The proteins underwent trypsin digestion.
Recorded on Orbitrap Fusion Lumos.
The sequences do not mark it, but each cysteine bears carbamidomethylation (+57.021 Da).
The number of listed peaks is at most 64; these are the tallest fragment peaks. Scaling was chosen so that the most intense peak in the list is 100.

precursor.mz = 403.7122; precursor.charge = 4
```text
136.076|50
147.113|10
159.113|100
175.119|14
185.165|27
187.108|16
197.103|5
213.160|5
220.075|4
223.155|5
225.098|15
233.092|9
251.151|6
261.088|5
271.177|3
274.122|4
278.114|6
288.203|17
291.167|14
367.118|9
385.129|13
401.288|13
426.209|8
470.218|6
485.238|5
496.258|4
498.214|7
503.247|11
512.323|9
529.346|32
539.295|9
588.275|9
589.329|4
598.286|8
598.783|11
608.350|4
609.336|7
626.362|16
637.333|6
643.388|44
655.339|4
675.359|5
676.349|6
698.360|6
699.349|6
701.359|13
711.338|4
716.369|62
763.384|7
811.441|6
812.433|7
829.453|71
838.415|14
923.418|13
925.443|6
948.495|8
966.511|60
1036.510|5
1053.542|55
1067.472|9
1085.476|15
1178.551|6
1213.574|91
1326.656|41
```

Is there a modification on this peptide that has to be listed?
Negative.

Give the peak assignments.
147.11 → y1 +K
291.17 → y3 +GS
503.25 → y5 +PD
716.37 → y7 +GR
829.45 → y8 +L
966.51 → y9 +H
1053.54 → y10 +S
1213.57 → y11 +C
1326.66 → y12 +L
187.11 → b2 +SV
485.24 → y5-18
698.36 → y7-18
699.35 → y7-17
811.44 → y8-18
812.43 → y8-17
948.50 → y9-18
1036.51 → y10-17
598.29 → y11-18^2
598.78 → y11-17^2
159.11 → a2
185.17 → internal VL-28
197.10 → internal SH-28
213.16 → internal VL
223.16 → internal HL-28
225.10 → internal SH
251.15 → internal HL
274.12 → internal LC
367.12 → internal CSH-18
385.13 → internal CSH
426.21 → internal GRPD
498.21 → internal LCSH

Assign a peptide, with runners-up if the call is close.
{"SVVLCSHLGRPDGSK": "99%"}

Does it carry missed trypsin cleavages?
No.